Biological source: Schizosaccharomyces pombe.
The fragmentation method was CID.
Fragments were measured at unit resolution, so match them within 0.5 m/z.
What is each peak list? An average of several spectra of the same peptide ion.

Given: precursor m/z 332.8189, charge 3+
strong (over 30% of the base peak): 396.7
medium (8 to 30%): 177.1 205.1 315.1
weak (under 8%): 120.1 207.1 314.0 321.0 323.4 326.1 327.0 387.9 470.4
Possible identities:
1) GFYSEEHK - 99%
Theoretical neutral mass: 995.4349 Da
Explained intensity: 94%
Bonds covered: 3 of 7
From protein: Probable pyruvate decarboxylase Pdc101 (pdc101, Q92345)
Taxon: Schizosaccharomyces pombe
Stretches of unproven order: S4-K8
Matched peaks:
* 396.7 = y6^2
* 177.1 = a2
* 205.1 = b2
* 315.1 = y5^2
* 327.0 = parent-H2O^3
* 387.9 = y6-H2O^2
* 314.0 = y7^3
* 120.1 = imm. F